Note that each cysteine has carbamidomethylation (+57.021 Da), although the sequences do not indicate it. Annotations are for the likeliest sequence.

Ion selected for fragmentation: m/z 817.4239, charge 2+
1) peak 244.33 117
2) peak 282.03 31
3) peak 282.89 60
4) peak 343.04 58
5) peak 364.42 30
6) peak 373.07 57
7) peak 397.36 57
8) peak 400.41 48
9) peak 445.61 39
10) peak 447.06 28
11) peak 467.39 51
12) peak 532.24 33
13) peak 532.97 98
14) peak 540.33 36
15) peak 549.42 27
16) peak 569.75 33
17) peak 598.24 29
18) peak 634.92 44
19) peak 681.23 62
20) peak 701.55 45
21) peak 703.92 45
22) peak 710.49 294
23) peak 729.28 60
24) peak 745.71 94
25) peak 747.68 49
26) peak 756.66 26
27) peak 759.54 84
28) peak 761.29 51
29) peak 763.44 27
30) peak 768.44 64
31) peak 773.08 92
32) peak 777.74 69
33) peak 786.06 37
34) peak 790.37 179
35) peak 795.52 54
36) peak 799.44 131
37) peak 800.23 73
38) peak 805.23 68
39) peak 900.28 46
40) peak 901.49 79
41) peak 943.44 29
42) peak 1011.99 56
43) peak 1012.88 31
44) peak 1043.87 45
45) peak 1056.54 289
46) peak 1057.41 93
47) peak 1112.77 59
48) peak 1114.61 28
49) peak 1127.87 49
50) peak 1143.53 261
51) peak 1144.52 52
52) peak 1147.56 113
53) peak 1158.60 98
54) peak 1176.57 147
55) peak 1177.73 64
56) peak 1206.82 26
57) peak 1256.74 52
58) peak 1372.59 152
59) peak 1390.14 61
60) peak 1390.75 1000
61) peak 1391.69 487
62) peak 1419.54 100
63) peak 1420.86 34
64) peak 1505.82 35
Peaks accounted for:
y2+ +PK	244.33
y6+	729.28
y9+ +PDD	1056.54
y10+ +S	1143.53
y11+ +I	1256.74
y12+ +Y	1419.54
y12++	710.49
b7+	790.37
b10+ +DLE	1147.56
b12+ +KD	1390.75
y5-H2O+	598.24
b12-H2O+	1372.59
y9+ M+1	1057.41
y10+ M+1	1144.52
b12+ M+1	1391.69
Interpretation: TIYISPDDLEKDPK
Estimated confidence: 0.99
Next best: none in contention
Formula: C73H116N16O26 | Theoretical neutral mass: 1632.8247 Da | Intensity explained: 55% | Bond coverage: 8 of 13 | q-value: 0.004 | Precursor neutral mass: 1632.833 Da | Residues whose order the peaks leave open: T1-I2, P6-D7, L9-E10, K11-D12, P13-K14

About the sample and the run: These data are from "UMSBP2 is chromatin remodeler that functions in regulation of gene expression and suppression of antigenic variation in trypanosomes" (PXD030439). The sample is from Trypanosoma brucei. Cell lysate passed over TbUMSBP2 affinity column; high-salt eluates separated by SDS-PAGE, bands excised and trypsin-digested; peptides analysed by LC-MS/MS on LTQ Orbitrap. Sample details: material: cell lysate; treatment: affinity pull-down with TbUMSBP2 bait; extract: high-salt eluate, SDS-PAGE gel band, tryptic digest. The digest was prepared with trypsin. Mass spectrometer LTQ Orbitrap, fragmentation CID. Expect fragment mass errors of up to 0.5 m/z.